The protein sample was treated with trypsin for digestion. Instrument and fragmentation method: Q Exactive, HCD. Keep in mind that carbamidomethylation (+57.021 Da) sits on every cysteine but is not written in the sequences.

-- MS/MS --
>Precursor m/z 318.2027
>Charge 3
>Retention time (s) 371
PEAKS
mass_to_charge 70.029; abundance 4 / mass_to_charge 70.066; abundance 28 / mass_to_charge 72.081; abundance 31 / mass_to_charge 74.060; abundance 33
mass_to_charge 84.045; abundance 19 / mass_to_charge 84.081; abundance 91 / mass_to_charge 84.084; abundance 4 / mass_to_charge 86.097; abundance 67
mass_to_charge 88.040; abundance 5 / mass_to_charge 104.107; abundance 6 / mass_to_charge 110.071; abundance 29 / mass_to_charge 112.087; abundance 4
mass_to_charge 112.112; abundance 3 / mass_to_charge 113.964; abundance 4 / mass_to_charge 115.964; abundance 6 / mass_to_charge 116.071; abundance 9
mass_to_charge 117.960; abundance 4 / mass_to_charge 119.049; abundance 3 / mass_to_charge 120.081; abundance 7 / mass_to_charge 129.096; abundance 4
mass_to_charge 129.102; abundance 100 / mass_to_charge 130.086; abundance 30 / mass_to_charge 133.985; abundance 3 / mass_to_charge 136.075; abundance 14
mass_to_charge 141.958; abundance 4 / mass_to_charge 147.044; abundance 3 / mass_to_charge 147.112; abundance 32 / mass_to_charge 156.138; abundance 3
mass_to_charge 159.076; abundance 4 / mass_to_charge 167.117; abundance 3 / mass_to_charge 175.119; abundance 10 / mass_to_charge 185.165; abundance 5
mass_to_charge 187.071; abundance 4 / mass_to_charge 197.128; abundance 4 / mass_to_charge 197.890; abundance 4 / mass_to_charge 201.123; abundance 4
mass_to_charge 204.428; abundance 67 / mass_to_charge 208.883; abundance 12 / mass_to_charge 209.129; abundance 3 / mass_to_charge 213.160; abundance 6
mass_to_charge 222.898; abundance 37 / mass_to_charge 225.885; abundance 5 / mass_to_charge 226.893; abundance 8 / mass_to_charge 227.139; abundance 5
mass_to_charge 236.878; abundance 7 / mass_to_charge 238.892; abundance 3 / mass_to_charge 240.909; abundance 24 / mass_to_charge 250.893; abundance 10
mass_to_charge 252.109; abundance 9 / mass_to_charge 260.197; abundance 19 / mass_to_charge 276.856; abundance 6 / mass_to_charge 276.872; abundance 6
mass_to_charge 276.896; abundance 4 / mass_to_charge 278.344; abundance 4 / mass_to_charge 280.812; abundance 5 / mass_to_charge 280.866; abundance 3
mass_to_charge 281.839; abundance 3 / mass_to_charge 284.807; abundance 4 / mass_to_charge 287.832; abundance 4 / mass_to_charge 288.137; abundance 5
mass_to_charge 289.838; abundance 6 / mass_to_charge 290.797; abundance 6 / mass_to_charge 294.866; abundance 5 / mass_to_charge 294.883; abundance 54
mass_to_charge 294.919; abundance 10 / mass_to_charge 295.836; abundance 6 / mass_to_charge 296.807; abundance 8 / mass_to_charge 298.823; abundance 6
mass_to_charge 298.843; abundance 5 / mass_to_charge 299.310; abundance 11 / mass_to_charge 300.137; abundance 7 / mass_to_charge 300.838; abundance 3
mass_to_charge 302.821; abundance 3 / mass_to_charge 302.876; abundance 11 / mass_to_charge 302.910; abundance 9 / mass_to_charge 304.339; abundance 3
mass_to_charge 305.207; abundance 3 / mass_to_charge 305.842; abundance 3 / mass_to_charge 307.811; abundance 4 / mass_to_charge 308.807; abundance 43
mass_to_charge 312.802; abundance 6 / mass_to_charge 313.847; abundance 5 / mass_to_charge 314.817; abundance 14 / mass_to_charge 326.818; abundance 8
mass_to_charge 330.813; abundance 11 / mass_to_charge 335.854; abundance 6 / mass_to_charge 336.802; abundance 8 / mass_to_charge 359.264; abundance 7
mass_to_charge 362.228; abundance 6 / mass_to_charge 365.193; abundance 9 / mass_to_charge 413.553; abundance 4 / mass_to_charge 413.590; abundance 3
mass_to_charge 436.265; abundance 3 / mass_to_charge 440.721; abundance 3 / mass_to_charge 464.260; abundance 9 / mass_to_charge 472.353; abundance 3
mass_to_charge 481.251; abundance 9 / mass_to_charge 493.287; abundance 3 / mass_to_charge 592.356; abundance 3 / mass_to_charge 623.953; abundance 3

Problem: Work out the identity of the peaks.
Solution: {"y1-H2O": 129.102, "imm(K-NH3)": 84.081, "imm(L/I)": 86.097, "y1^2": 74.060, "y1": 147.112, "imm(V)": 72.081, "y1-NH3": 130.086, "imm(H)": 110.071, "y2": 260.197, "b5": 481.251, "internal GGH": 252.109, "internal GGHL": 365.193, "y3": 359.264, "y7^2": 362.228, "y5^2": 305.207, "y4": 472.353}

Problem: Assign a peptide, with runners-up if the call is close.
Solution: TKGGHLVLK
Probability correct: 99%

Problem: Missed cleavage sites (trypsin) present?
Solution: 1; cleavage was missed after K2.

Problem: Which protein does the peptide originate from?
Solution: Transmembrane protein 143 (Tmem143, Q8VD26), residues 241 to 249.

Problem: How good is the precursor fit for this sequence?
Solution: Calculation gives m/z 318.2028, hence an error of -0.3 ppm.